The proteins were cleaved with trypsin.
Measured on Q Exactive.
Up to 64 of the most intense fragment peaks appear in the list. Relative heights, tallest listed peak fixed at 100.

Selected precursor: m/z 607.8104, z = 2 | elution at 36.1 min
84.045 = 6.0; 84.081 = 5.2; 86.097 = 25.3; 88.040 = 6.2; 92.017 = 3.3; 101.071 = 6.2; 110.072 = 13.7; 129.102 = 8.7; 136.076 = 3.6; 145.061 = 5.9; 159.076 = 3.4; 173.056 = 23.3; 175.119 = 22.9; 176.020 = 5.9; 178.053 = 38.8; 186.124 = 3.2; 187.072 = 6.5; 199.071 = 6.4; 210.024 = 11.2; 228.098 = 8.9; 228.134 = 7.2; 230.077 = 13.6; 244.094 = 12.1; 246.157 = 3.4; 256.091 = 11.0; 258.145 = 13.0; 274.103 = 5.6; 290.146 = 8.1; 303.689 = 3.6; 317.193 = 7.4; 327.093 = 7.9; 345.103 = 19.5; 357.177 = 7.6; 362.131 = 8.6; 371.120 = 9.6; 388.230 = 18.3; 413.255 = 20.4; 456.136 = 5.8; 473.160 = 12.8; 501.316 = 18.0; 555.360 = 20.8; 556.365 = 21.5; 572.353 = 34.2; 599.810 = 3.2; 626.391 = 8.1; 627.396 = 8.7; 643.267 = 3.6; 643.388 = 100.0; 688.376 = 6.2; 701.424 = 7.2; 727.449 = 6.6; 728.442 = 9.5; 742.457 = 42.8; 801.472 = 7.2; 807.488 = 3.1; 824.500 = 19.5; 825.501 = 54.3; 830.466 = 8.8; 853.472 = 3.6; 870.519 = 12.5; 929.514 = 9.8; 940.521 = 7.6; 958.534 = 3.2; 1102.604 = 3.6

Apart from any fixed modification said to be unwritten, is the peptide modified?
No, there is none to report.

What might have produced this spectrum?
DGGDQVAALAAAR (secure)

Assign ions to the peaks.
643.388 y7
742.457 y8
572.353 y6
86.097 imm L/I
173.056 b2
175.119 y1
345.103 b4
388.230 y4
501.316 y5
230.077 b3
473.160 b5
870.519 y9
244.094 int(DQ)
327.093 b4-H2O
317.193 y3
228.134 int(QV)
88.040 a1
101.071 imm Q
84.045 imm Q-NH3
145.061 a2
456.136 b5-NH3
643.267 b7
246.157 y2
Probable second peptide in the scan: DGTDPTAPGLIR/2 at m/z 606.81, with b3 274.103, y5 555.360, y7 727.449, y8 824.500